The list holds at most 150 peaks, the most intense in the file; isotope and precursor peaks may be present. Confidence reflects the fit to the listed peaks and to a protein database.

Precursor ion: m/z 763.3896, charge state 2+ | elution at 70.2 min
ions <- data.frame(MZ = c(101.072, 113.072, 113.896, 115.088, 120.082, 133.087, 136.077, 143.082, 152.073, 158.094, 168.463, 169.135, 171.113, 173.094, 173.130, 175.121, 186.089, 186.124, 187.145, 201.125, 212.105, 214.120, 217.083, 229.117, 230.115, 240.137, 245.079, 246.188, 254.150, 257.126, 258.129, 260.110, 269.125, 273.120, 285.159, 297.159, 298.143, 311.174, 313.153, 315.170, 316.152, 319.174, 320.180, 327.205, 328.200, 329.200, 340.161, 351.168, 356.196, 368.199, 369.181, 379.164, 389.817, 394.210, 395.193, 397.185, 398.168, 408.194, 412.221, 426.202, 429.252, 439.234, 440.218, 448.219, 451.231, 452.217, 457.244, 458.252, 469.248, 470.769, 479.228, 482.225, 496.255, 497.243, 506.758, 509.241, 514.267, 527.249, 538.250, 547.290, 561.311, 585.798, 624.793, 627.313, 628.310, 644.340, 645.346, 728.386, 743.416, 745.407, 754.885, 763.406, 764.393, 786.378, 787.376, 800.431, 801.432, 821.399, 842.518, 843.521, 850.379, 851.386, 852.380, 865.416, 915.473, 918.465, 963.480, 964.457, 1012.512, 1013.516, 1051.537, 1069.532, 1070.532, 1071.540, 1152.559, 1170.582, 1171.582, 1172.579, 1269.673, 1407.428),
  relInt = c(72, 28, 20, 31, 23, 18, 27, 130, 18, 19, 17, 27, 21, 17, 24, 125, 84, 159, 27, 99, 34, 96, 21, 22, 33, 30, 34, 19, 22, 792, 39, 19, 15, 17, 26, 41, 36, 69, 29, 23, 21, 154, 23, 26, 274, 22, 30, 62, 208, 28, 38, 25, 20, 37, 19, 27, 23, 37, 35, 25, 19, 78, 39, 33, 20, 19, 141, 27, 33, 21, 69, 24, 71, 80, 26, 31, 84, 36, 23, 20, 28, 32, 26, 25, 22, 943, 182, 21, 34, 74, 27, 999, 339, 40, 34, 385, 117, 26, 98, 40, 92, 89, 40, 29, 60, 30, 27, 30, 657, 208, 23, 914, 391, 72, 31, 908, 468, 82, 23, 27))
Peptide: AANVTGPDGVPVEGSR [near certain]
Mods: none | Chemical formula: C63H104N20O24 | Theoretical neutral mass: 1524.7532 Da | Intensity explained: 71% | Cleavages seen: 13 of 15 | Protein's organism: Homo sapiens | Precursor neutral mass: 1524.765 Da | Stretches of unproven order: G14-S15
Marked peaks: y(1) = 175.12, y(3) = 319.17, y(4) = 448.22, y(5) = 547.29, y(6) = 644.34, y(7) = 743.42, y(8) = 800.43, y(9) = 915.47, y(10) = 1012.51, y(10)^2 = 506.76, y(11) = 1069.53, y(12) = 1170.58, y(12)^2 = 585.80, b(2) = 143.08, b(3) = 257.13, b(4) = 356.20, b(5) = 457.24, b(6) = 514.27, y(1)-NH3 = 158.09, y(6)-NH3 = 627.31, y(11)-H2O = 1051.54, y(12)-H2O = 1152.56, b(5)-H2O = 439.23, b(5)-NH3 = 440.22, b(6)-H2O = 496.26, b(6)-NH3 = 497.24, b(10)-NH3 = 865.42, a(2) = 115.09, a(4) = 328.20, precursor-NH3^2 = 754.89, internal-VT-CO = 173.13, internal-AN = 186.09, internal-NV-CO = 186.12, internal-VT = 201.13, internal-NV = 214.12, internal-GVP = 254.15, internal-ANV = 285.16, internal-NVT-H2O = 297.16, internal-NVT = 315.17, internal-PDGV = 369.18, b(3) iso1 = 258.13, y(3) iso1 = 320.18, a(4) iso1 = 329.20, y(6) iso1 = 645.35, y(8) iso1 = 801.43, y(10) iso1 = 1013.52, y(11) iso1 = 1070.53, y(11) iso2 = 1071.54, y(12) iso1 = 1171.58, y(12) iso2 = 1172.58

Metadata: In terms of species, the sample is from Homo sapiens. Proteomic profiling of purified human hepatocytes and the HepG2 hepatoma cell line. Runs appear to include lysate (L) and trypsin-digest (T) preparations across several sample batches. Sample details: method: Q Exactive, LC-MS/MS. Fragmentation type: HCD.